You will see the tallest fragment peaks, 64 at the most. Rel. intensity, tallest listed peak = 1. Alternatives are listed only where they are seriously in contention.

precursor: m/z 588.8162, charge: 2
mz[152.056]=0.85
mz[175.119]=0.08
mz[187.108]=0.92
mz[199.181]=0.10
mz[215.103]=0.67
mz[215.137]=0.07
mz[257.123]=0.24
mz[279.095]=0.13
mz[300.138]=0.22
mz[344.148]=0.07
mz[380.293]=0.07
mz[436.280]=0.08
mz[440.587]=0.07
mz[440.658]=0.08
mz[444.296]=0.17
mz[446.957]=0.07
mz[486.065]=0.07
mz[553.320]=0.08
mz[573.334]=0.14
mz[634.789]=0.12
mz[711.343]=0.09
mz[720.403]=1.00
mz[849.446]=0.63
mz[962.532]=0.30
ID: DVLEFEGVLR [very high, 99%]
Elemental formula: C53H85N13O17; Calculated mass: 1175.6186 Da; Mass error: -0.7 ppm; Backbone bonds with an ion: 6 of 9; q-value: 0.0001; Protein match: PHD-type domain-containing protein (CELE_F53H1.4, O45075); Organism: Caenorhabditis elegans
Peaks accounted for:
175.119 y1
187.108 a2
215.103 b2
444.296 y4
573.334 y5
720.403 y6
849.446 y7
962.532 y8

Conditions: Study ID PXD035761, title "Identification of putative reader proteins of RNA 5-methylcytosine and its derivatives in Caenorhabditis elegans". Species sampled: Caenorhabditis elegans. Experimental condition: material: whole worm lysate, RNA bait pulldown; time: gravid adult; medium: NGM plates with E. coli HB101. Digestion: trypsin. Instrument of acquisition: Q Exactive. The software merged each recognised isotope cluster into one peak at charge 1.